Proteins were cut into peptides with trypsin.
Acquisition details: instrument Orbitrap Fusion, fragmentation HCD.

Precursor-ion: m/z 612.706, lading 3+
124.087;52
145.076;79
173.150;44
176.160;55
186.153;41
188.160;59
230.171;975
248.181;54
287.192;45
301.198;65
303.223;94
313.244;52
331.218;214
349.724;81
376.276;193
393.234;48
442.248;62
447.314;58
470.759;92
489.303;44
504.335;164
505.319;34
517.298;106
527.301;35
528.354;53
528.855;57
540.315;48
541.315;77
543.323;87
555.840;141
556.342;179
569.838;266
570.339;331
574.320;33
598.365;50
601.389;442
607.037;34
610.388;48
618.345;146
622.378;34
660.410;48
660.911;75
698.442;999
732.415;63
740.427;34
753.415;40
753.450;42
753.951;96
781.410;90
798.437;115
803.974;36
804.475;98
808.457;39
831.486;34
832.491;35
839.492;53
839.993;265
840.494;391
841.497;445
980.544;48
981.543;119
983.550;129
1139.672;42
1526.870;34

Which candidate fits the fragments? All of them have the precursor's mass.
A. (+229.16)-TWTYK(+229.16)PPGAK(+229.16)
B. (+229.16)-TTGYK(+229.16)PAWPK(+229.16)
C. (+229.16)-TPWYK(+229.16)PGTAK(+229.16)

A, that is, (+229.16)-TWTYK(+229.16)PPGAK(+229.16).

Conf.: very high
Peak annotations:
mz,ion
230.171,cleaved tag
301.198,y4++
303.223,a1
331.218,b1
349.724,y5++
376.276,y1
447.314,y2
489.303,a2
504.335,y3
517.298,b2
528.354,y6++
528.855,y6++ M+1
569.838,b5++
570.339,b5++ M+1
601.389,y4
618.345,b3
622.378,int. TYK(+229.16)
660.410,y8++
660.911,y8++ M+1
698.442,y5
753.415,a4
753.450,y9++
781.410,b4
808.457,int. WTYK(+229.16)